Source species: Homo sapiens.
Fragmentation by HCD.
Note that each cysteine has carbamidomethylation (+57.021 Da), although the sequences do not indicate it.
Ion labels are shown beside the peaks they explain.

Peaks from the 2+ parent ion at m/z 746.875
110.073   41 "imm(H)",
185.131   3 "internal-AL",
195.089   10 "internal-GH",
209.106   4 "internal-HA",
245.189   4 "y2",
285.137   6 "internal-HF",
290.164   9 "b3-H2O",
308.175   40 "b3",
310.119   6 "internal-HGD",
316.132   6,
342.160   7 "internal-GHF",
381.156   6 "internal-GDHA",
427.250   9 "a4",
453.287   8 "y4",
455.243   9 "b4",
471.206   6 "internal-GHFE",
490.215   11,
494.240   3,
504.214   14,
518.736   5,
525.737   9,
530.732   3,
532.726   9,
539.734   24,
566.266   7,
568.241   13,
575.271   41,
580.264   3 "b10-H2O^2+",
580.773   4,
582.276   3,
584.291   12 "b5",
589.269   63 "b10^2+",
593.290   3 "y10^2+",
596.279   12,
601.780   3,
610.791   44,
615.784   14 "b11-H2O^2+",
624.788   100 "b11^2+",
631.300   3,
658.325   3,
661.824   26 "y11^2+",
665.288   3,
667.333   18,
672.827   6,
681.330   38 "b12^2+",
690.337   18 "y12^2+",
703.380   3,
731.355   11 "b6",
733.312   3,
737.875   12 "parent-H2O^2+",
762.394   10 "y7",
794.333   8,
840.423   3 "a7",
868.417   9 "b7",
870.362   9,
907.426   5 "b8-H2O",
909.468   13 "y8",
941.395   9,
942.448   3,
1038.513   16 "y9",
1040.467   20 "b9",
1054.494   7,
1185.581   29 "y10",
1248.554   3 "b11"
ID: IGHFEFHGDHALL
Probability correct: 0.99
Modifications: none
Molecular formula: C70H97N19O18
Monoisotopic mass: 1491.7259 Da
Explained intensity: 67%
Protein: Integral membrane protein GPR180 (GPR180, Q86V85)
Organism: Homo sapiens